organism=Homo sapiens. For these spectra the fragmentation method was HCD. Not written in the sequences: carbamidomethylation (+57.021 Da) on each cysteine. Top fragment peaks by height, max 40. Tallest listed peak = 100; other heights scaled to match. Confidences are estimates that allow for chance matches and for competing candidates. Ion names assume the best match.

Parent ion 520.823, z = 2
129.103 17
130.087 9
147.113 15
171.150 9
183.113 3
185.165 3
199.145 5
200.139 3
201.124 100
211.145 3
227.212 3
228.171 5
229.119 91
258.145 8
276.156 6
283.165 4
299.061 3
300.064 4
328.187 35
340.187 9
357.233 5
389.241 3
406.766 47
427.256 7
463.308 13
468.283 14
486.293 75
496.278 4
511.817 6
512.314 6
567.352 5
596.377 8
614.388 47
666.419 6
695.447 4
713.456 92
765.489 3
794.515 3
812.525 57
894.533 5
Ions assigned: {"y(1)-H2O": 129.103, "y(1)-NH3": 130.087, "y(1)": 147.113, "internal VV-CO": 171.150, "internal VV": 199.145, "a(2)": 201.124, "internal PL": 211.145, "internal VK": 228.171, "b(2)": 229.119, "y(2)-H2O": 258.145, "y(2)": 276.156, "b(3)": 328.187, "internal PLE": 340.187, "y(6)++": 357.233, "y(3)": 389.241, "y(7)++": 406.766, "b(4)": 427.256, "y(8)++": 463.308, "y(4)-H2O": 468.283, "y(4)": 486.293, "prec-H2O++": 511.817, "prec-NH3++": 512.314, "y(5)-H2O": 596.377, "y(5)": 614.388, "y(6)-H2O": 695.447, "y(6)": 713.456, "b(7)": 765.489, "y(7)-H2O": 794.515, "y(7)": 812.525, "b(8)": 894.533}
Likeliest peptide: N[Deamidated]LVVKPLEK, 0.99
PTMs: deamidation on N1
Bonds covered: 8 of 8
Protein: Ubiquitin-like protein 4A (UBL4A, P11441)
Location: 68-76
Taxon: Homo sapiens
Neutral mass: 1039.631 Da